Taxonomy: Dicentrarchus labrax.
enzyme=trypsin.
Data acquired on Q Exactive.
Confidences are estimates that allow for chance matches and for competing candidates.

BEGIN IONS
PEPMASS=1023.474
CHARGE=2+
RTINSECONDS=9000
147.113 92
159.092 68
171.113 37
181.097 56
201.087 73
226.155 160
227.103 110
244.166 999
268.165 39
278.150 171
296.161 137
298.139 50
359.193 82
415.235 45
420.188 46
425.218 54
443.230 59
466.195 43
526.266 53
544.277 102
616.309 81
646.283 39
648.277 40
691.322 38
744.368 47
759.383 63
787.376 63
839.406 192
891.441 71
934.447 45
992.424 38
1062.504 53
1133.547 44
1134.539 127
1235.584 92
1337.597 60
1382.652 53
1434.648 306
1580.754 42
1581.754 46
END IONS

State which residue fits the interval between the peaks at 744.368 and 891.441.
The gap amounts to 147.073; the matching residue is phenylalanine (F) at residue mass 147.068.

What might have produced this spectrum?
[-17.0265]-QGAEPPTFTGWFQAWDPK
Est. probability: 0.99
Competing matches: n/a

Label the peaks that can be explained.
244.166	y2
839.406	y14^2
278.150	internal PPT-H2O
226.155	y2-H2O
296.161	internal PPT
1134.539	y9
227.103	internal EP
544.277	internal PPTFT
1235.584	y10
147.113	y1
359.193	y3
616.309	y5
201.087	internal AE
891.441	y7
159.092	imm. W
443.230	internal PPTF
1382.652	y11
298.139	internal AEP
744.368	y6
1581.754	y13 M+1
466.195	b5
1580.754	y13
646.283	b7-H2O